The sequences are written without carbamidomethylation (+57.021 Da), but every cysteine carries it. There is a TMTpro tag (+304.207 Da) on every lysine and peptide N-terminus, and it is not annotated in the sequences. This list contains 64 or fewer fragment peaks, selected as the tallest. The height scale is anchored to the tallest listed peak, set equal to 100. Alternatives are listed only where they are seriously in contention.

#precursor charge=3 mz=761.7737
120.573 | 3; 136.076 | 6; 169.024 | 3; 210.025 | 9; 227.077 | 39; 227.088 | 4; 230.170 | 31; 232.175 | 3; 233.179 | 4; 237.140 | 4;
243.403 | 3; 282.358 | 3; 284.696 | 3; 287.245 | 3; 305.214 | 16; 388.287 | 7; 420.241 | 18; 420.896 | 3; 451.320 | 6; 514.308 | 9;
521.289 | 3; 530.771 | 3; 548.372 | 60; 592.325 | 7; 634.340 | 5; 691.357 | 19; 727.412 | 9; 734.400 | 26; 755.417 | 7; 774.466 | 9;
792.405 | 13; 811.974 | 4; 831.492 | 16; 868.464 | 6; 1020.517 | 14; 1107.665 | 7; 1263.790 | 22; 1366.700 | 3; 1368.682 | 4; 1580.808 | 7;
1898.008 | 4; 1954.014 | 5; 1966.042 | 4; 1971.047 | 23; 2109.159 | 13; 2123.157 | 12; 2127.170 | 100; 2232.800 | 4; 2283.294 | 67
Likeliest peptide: DTAAELDKGPEPK
Certainty: 99%
Alternative assignments: none close
Modifications: only the fixed ones
Intensity explained: 40%
Measured neutral mass: 2282.299 Da
Residues the ladder does not order: A4-E5, L6-D7, P10-E11
Ions assigned: [(451.320, "y1"), (548.372, "y2"), (774.466, "y4"), (831.492, "y5"), (1263.790, "y6"), (420.241, "b1"), (521.289, "b2"), (592.325, "b3"), (792.405, "b5"), (1020.517, "b7"), (755.417, "b9^2"), (868.464, "b11^2"), (2283.294, "prec"), (305.214, "intact tag")]

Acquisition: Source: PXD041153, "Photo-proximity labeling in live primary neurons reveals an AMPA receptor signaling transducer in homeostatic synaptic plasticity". Sample species: Rattus norvegicus. Sample details: material: primary neurons. The peptides result from digestion with trypsin. MS used: Orbitrap Exploris 480. Fragment peaks have been charge-reduced to 1+ wherever their charge could be determined.